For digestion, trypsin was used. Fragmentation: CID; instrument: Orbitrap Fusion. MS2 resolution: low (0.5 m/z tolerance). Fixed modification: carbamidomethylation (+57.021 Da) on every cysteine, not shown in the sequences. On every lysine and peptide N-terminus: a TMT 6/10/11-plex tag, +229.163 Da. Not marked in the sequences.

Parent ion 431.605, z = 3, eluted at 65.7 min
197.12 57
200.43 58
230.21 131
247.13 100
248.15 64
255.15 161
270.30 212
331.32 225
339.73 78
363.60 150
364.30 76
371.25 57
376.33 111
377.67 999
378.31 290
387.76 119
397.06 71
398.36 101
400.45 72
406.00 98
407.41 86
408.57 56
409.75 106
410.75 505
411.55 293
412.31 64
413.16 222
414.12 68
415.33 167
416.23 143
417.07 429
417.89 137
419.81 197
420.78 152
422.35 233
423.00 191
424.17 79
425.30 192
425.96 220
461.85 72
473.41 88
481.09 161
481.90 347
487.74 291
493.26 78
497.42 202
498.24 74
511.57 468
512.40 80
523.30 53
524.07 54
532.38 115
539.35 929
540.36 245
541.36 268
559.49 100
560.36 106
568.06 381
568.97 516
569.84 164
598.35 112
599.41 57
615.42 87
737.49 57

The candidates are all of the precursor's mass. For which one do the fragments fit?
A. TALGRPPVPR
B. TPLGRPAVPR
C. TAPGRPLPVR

B
Looking at matched b and y ions, we get 8 for A, 13 for B and 6 for C.

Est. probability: 0.99
Marked peaks: 377.67 = b5++, 539.35 = y5, 511.57 = b8++, 481.90 = y9++, 541.36 = b3, 540.36 = y5 isotope, 331.32 = b1, 270.30 = y5++, 255.15 = y2-NH3, 598.35 = b4, 461.85 = b7++, 599.41 = b4 isotope, 737.49 = b5-NH3, 371.25 = y3, 523.30 = b3-H2O